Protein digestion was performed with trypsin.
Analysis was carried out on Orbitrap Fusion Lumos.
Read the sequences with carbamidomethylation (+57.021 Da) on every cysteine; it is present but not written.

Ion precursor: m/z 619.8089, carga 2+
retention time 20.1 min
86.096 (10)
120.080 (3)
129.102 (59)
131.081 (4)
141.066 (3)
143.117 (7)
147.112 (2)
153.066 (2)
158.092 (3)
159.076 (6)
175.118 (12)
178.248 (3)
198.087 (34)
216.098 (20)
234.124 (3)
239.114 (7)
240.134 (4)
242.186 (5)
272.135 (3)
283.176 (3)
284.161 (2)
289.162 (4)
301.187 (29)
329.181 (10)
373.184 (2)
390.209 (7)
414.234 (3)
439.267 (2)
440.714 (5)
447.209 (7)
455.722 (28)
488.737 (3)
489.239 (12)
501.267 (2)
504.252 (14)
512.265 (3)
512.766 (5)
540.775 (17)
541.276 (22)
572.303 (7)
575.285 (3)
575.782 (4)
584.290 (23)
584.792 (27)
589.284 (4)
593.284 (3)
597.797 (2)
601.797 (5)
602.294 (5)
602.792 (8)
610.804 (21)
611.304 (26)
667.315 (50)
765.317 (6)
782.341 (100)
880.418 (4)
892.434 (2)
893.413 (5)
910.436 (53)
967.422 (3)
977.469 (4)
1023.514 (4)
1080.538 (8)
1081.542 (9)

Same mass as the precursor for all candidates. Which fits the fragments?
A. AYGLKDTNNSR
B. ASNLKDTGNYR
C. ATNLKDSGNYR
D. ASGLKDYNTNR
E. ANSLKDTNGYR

D fits best. Matching the b and y ions to the spectrum gives 4 for A, 5 for B, 2 for C, 17 for D and 2 for E.

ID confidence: near certain, 99%
Labelled peaks:
86.096 → immonium L/I
131.081 → a2
141.066 → b2-H2O
158.092 → y1-NH3
159.076 → b2
175.118 → y1
198.087 → b3-H2O
216.098 → b3
242.186 → internal-LK
272.135 → y2-NH3
289.162 → y2
301.187 → a4
329.181 → b4
373.184 → y3-NH3
390.209 → y3
414.234 → internal-GLKD
439.267 → b5-H2O
447.209 → y7-NH3 2+
455.722 → y7 2+
504.252 → y4
512.265 → y8 2+
540.775 → y9 2+
541.276 → y9 2+ 13C
572.303 → b6
575.285 → y10-H2O 2+
575.782 → y10-NH3 2+
584.290 → y10 2+
584.792 → y10 2+ 13C
610.804 → precursor-H2O 2+
611.304 → precursor-H2O 2+ 13C
667.315 → y5
765.317 → y6-NH3
782.341 → y6
893.413 → y7-NH3
910.436 → y7
1023.514 → y8
1080.538 → y9
1081.542 → y9 13C